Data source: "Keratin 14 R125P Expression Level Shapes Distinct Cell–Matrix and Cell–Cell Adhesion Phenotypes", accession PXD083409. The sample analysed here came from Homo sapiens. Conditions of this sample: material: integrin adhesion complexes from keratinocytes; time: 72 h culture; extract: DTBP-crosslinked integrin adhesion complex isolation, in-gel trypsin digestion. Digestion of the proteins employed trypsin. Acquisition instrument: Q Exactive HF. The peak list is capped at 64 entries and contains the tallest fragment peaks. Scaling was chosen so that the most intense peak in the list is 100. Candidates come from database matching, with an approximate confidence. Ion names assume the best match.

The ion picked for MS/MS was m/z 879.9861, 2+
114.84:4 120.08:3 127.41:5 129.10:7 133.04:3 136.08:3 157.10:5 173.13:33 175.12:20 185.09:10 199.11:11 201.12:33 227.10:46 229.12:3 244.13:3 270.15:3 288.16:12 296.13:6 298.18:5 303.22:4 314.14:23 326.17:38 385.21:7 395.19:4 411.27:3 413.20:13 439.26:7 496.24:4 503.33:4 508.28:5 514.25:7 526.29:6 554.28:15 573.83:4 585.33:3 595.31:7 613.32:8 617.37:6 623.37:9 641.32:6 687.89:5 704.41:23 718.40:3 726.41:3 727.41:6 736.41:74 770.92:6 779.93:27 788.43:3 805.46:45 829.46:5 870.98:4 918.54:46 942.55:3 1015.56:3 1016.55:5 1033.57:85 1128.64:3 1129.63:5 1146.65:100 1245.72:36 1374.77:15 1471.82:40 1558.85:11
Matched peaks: 157.10 = internal-SP-CO, 173.13 = a2, 175.12 = y1, 185.09 = internal-SP, 199.11 = internal-PE-CO, 201.12 = b2, 227.10 = internal-PE, 229.12 = internal-EV, 270.15 = b3-H2O, 288.16 = b3, 296.13 = internal-SPE-H2O, 298.18 = internal-LSP, 303.22 = y2, 314.14 = internal-SPE, 326.17 = internal-PEV, 385.21 = b4, 413.20 = internal-SPEV, 439.26 = internal-PEVL, 496.24 = b5-H2O, 503.33 = y4, 508.28 = y9-H2O²⁺, 514.25 = b5, 554.28 = internal-PEVLD, 573.83 = y10²⁺, 585.33 = a6, 595.31 = b6-H2O, 613.32 = b6, 617.37 = y5, 623.37 = y11²⁺, 687.89 = y12²⁺, 704.41 = y6, 726.41 = b7, 727.41 = y13-H2O²⁺, 736.41 = y13²⁺, 770.92 = y14-H2O²⁺, 779.93 = y14²⁺, 788.43 = y7-NH3, 805.46 = y7, 870.98 = p-H2O²⁺, 918.54 = y8, 1015.56 = y9-H2O, 1016.55 = y9-NH3, 1033.57 = y9, 1128.64 = y10-H2O, 1129.63 = y10-NH3, 1146.65 = y10, 1245.72 = y11, 1374.77 = y12, 1471.82 = y13, 1558.85 = y14
First choice: SLSPEVLDLTSNSLKR 0.99
Modifications: none | Molecular formula: C75H131N21O27 | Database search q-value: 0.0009 | Source protein: Laminin subunit alpha-3 (LAMA3, Q16787) | Observed mass: 1757.958 Da | Specificity: one end was not made by the enzyme